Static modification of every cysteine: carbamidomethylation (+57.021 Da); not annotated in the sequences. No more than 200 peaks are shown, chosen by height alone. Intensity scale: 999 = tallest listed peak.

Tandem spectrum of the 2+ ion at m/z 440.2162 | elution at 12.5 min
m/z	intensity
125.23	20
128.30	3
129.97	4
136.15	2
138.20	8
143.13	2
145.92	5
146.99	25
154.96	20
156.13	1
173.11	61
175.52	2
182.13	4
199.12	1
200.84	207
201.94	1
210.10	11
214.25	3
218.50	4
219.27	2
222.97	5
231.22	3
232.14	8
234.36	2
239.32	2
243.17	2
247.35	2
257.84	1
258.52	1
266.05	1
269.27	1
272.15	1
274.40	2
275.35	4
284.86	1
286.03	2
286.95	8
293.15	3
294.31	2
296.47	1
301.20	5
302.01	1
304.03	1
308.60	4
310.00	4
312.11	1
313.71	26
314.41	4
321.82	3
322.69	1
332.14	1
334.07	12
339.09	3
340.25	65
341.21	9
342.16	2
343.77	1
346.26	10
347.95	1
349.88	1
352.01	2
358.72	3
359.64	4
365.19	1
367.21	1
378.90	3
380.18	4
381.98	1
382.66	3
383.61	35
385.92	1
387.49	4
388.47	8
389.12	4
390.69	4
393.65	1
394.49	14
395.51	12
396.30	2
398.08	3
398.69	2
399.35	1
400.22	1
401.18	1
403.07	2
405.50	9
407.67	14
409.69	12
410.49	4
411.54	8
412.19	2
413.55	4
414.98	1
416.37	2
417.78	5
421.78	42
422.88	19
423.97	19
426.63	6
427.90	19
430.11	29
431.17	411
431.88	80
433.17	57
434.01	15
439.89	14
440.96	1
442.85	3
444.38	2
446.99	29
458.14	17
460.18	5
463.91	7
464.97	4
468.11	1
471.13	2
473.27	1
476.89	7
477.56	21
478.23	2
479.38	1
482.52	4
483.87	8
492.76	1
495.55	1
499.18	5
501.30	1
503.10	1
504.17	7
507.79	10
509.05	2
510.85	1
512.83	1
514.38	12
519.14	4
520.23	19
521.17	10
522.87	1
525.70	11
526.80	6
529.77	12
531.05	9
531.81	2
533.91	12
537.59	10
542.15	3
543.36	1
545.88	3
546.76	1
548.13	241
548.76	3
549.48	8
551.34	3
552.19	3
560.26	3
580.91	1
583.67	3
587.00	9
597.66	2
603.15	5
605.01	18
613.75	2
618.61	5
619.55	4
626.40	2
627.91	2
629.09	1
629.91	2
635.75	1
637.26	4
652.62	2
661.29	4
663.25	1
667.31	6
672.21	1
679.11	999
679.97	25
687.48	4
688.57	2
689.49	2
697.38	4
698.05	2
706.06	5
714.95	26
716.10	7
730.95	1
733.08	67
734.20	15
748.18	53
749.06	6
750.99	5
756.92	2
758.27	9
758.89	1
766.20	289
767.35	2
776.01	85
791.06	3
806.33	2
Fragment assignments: 146.99 y1, 433.17 y4, 548.13 y5, 679.11 y6, 340.25 y6 2+, 766.20 y7, 383.61 y7 2+, 200.84 b2, 446.99 b4, 733.08 b7, 748.18 y7-H2O, 173.11 a2, 431.17 precursor-H2O 2+, 431.88 precursor-NH3 2+, 434.01 y4 isotope, 679.97 y6 isotope, 734.20 b7 isotope, 749.06 y7-H2O isotope, 767.35 y7 isotope
Leading candidate: LSMDSAQK
ID confidence: 0.99
Chemical formula: C35H62N10O14S
Calculated monoisotopic mass: 878.4168 Da
Cleavages seen: 5 of 7
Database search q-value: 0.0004
Source protein: PTS system mannose-specific EIIAB component (C8U37_10881, A0A2T5IL11)
Taxon: Trichococcus patagoniensis

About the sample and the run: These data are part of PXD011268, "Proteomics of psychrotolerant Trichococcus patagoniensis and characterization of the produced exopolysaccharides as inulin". This one is from Trichococcus patagoniensis. The sample: strain: DSM 18806T; material: cells; treatment: growth at 30 °C; extract: French press lysate, in-gel tryptic digest; fraction: gel slice c. For digestion, trypsin was used. Spectra were recorded on LTQ Orbitrap using CID fragmentation. Fragment masses are of low resolution, good to about 0.5 m/z.